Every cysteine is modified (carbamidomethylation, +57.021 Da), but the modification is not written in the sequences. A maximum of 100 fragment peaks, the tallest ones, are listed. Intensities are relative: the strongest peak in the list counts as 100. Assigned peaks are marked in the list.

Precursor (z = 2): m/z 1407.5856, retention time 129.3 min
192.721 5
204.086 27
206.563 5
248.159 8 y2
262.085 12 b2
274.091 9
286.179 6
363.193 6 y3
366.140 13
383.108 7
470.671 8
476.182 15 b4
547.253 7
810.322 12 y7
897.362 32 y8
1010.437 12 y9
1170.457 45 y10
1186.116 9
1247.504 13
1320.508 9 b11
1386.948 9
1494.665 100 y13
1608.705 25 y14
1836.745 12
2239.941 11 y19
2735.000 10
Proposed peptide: TCVDVNECDLNPNICLSGTCEN[Deamidated]TK
Conf.: 90%
PTMs: deamidation on N22
Precursor mass error: -1.6 ppm
Explained intensity: 67%
Protein: Fibrillin-1 (FBN1, P35555)
Location: 1277-1300
Protein's organism: Homo sapiens
Measured neutral mass: 2813.157 Da
Order not shown by the fragments: T1-C2, V3-D4, N6-L10, P12-I14, G18-E21, T23-K24

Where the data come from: The sample was prepared from Homo sapiens. Conditions of this sample: material: omental adipose tissue; method: label-free, Q Exactive. The peptides come from proteins digested with trypsin. Fragmentation by HCD.